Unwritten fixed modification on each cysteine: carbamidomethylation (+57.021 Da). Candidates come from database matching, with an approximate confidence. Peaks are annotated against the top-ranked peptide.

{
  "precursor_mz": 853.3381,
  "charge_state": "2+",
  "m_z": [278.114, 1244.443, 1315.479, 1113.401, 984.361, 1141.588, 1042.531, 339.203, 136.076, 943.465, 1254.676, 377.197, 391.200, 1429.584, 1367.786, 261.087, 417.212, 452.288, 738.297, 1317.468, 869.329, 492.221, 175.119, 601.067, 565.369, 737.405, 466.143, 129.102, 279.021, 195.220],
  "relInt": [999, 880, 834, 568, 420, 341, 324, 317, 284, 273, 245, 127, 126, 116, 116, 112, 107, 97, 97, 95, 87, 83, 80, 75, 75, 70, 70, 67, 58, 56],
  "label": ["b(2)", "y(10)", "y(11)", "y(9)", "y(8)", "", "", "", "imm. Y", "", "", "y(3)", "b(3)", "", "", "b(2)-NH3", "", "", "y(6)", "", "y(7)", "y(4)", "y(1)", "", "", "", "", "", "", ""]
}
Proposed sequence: YNLAMEDMMDDMAR, probability 99%
PTMs: none
Formula: C68H108N18O25S4
Theoretical neutral mass: 1704.6616 Da
Mass error: +0.0 ppm
Intensity explained: 65%
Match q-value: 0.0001
Organism: Trichoplusia ni
Order not shown by the fragments: Y1-N2, M9-D10, M12-A13

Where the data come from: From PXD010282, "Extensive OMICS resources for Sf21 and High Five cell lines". Organisms in this study: Spodoptera frugiperda and Trichoplusia ni. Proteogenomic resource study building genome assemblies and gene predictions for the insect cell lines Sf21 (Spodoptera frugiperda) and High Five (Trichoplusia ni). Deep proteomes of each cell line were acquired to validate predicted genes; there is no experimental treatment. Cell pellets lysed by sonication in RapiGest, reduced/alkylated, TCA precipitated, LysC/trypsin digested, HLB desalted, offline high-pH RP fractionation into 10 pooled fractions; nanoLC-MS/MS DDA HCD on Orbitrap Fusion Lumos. Recorded for this sample: strain: High Five; material: cells; extract: tryptic peptides, high pH reversed-phase prefractionated; method: MaxQuant Andromeda peak list, HCD FTMS. Proteins were proteolysed with trypsin. Fragments with a clear isotope pattern were recalculated as singly charged ions.